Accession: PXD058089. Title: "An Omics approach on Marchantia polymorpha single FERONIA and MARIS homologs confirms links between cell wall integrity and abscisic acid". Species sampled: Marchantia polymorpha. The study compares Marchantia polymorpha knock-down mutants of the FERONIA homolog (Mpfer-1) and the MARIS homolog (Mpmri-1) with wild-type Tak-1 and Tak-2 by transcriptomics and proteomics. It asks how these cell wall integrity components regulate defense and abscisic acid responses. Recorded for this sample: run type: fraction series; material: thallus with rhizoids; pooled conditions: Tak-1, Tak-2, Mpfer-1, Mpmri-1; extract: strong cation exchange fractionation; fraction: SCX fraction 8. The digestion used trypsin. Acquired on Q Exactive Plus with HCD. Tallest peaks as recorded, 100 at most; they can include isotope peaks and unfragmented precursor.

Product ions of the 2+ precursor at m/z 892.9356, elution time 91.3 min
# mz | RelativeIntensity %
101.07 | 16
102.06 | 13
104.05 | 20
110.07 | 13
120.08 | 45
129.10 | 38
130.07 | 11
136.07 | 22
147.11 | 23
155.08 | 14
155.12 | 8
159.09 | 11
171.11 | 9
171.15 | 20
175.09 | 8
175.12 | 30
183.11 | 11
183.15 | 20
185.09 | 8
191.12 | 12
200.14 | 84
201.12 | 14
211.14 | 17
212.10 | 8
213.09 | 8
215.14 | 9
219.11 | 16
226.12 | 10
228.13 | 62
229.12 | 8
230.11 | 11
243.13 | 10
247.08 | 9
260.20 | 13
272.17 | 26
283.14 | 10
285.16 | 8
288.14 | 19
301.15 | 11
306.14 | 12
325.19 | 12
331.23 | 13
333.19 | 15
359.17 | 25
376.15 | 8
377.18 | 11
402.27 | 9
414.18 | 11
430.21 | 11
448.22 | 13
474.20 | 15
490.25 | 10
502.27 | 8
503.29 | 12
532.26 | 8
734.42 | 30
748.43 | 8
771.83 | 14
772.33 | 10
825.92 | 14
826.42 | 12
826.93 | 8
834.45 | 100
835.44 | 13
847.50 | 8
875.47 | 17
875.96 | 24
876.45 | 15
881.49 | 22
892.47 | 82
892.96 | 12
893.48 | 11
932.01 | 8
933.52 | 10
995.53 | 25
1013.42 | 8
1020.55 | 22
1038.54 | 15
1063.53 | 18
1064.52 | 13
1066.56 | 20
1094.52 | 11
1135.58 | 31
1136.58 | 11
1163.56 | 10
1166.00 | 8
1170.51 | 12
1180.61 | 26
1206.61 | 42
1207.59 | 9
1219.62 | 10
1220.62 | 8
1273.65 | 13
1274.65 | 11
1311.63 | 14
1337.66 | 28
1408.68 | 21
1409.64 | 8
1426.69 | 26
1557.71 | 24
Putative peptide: AFSAAMADSVPSFGLWK, 0.99
Mods: none; Calculated mass: 1783.8603 Da; Error: -2.1 ppm; Cleavages seen: 12 of 16; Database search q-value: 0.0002; Residues the ladder does not order: A1-F2, P11-F13, G14-L15
Peak identities: 147.11 (y1), 333.19 (y2), 503.29 (y4), 834.45 (y7), 933.52 (y8), 1020.55 (y9), 1135.58 (y10), 1206.61 (y11), 1337.66 (y12), 1408.68 (y13), 219.11 (b2), 306.14 (b3), 377.18 (b4), 448.22 (b5), 129.10 (y1-18), 502.27 (y9-17^2+), 288.14 (b3-18), 359.17 (b4-18), 430.21 (b5-18), 191.12 (a2), 212.10 (int SAA-18), 230.11 (int SAA), 104.05 (imm M), 120.08 (imm F), 159.09 (imm W), 1136.58 (y10 M+1)